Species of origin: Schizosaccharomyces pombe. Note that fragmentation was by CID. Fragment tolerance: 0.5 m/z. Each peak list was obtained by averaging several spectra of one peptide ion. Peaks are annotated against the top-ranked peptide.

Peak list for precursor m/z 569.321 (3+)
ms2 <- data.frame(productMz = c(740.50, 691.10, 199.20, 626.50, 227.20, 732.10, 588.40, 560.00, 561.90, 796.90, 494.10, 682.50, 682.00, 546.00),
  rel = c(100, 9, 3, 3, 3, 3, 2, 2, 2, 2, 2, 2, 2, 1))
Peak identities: {"y14^2": 740.50, "y13^2": 691.10, "a2": 199.20, "y12^2": 626.50, "b2": 227.20, "y6": 588.40, "b10^2": 560.00}
Candidate: LIVEEGLNHLPVSSAK
Certainty: 0.90
Matched intensity: 91%; Backbone bonds with an ion: 4 of 15; From protein: Uracil phosphoribosyltransferase 1 (SPAC1B3.01c, O13867); Position in protein: 46-61; Species: Schizosaccharomyces pombe; Order not fixed by the main ion series: E5-L10, P11-K16